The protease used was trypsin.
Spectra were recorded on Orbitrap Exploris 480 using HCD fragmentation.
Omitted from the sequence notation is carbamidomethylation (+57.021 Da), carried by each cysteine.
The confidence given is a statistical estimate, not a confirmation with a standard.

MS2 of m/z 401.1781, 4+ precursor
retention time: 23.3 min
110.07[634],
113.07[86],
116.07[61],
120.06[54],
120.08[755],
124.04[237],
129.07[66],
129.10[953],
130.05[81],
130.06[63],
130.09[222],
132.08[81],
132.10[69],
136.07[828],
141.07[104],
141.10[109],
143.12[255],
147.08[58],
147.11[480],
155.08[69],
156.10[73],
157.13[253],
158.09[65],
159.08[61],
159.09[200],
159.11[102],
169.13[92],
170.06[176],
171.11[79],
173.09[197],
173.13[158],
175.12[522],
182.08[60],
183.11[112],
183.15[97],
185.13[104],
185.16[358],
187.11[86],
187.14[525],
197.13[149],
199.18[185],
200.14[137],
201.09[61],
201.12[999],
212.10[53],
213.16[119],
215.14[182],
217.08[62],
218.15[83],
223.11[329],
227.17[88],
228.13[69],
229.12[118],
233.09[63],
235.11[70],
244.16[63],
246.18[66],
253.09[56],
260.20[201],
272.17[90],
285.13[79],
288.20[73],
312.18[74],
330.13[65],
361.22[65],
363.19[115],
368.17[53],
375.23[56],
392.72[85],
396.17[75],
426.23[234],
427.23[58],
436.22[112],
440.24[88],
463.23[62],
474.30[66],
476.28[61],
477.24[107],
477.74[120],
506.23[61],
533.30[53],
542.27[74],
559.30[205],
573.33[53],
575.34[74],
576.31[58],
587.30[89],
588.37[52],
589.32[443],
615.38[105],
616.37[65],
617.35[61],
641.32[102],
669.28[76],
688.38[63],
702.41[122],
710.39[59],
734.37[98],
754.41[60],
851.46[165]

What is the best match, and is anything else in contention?
GM[Oxidation]AENPDHFFQHR 99%

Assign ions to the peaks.
immonium H 110.07
immonium F 120.08
b2-CH4SO 141.07
y1-NH3 158.09
y1 175.12
b3-CH4SO 212.10
y2 312.18
y6^2 436.22
y3 440.24
y8^2 542.27
y4 587.30
y5 734.37

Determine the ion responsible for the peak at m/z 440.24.
You are looking at y3 at m/z 440.24, which corresponds to the last 3 residues (QHR), charge 1+.

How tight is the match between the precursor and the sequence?
Computed m/z 401.1783, giving -0.5 ppm error.